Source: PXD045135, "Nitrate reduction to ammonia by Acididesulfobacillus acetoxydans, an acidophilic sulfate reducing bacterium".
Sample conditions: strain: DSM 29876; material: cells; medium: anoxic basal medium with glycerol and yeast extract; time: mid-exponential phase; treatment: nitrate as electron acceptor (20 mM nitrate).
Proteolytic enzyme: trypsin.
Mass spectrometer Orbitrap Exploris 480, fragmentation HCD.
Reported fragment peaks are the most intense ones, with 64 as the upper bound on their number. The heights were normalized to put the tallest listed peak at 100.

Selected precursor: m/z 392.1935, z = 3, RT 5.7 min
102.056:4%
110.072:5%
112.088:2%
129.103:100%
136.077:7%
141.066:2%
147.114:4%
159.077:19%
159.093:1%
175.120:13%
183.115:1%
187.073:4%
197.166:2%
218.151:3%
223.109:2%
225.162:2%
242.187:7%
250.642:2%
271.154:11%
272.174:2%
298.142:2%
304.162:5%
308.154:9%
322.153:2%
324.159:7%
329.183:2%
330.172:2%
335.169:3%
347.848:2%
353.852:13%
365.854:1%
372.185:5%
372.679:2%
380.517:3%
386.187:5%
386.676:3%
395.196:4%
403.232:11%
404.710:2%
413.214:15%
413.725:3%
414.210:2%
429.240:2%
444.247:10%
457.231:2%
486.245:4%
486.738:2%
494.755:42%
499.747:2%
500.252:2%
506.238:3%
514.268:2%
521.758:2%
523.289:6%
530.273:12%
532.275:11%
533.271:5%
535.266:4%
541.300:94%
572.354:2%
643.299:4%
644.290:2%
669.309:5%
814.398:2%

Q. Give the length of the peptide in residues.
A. Residue count: 9.

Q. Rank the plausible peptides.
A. DAYRHEVER (confidence 0.99)

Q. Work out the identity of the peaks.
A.
* 494.755 = y7^2+
* 159.077 = a2
* 353.852 = y8^3+
* 175.120 = y1
* 530.273 = y8^2+
* 403.232 = y3
* 532.275 = y4
* 136.077 = immonium Y
* 304.162 = y2
* 386.187 = precursor-18^3+
* 110.072 = immonium H
* 187.073 = b2
* 486.245 = y7-17^2+
* 643.299 = b5
* 102.056 = immonium E
* 506.238 = b4
* 335.169 = y5^2+
* 386.676 = b6^2+
* 112.088 = immonium R-17
* 330.172 = y7^3+
* 404.710 = y6-17^2+
* 322.153 = b5^2+
* 457.231 = int(YRH)
* 521.758 = y8-17^2+
* 514.268 = y4-18